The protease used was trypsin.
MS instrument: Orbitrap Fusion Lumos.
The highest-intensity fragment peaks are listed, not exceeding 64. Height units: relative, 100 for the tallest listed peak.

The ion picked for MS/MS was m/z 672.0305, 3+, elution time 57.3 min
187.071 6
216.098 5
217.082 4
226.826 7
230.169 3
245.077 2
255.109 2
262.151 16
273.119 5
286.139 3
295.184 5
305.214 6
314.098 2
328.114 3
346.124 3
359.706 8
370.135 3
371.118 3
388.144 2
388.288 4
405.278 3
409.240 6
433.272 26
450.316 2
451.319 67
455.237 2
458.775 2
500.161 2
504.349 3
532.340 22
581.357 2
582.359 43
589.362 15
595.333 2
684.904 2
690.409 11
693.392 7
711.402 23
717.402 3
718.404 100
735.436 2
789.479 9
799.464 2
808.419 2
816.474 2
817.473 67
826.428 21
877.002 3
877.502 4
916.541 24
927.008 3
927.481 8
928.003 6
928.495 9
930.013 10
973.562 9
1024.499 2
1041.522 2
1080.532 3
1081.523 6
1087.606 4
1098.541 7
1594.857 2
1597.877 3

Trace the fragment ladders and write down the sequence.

For precursor m/z 672.0305 and charge 3+: neutral mass 2013.070 Da.

y ions: C-terminus first, starting mass water plus a proton (19.018):
y1 451.319: +432.301 = K(+304.21)
y2 582.359: +131.040 = M
y3 711.402: +129.043 = E
y4 826.428: +115.026 = D
y5 927.481: +101.053 = T
y6 1041.522: +114.041 = N
y7 1098.541: +57.019 = G
Mass difference, last y ion to MH+: 915.54 = a gap that this step does not resolve

b ladder, starting at 1.007 for a proton, read from the N-terminus:
b1 433.272: +432.265 = Q with the terminal +304.21
b2 532.340: +99.068 = V
b3 589.362: +57.022 = G
b4 718.404: +129.042 = E
b5 817.473: +99.069 = V
b6 916.541: +99.068 = V
b7 973.562: +57.021 = G
b8 1087.606: +114.044 = N

The spectrum matches (+304.21)-QVGEVVGNTDEMK(+304.21), whose calculated mass is 2013.070 Da.

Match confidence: 99%
Identified fragments: 451.319 [y1]; 582.359 [y2]; 711.402 [y3]; 826.428 [y4]; 927.481 [y5]; 1041.522 [y6]; 1098.541 [y7]; 433.272 [b1]; 532.340 [b2]; 589.362 [b3]; 718.404 [b4]; 817.473 [b5]; 916.541 [b6]; 973.562 [b7]; 1087.606 [b8]; 693.392 [y3-H2O]; 808.419 [y4-H2O]; 455.237 [y5-H2O++]; 1024.499 [y6-NH3]; 1080.532 [y7-H2O]; 1081.523 [y7-NH3]; 799.464 [b5-H2O]; 405.278 [a1]; 504.349 [a2]; 690.409 [a4]; 789.479 [a5]; 187.071 [internal GE]; 216.098 [internal NT]; 217.082 [internal TD]; 245.077 [internal DE]; 255.109 [internal GNT-H2O]; 273.119 [internal GNT]; 286.139 [internal VGE]; 328.114 [internal TDE-H2O]; 346.124 [internal TDE]; 388.144 [internal GNTD]; 305.214 [tag ion]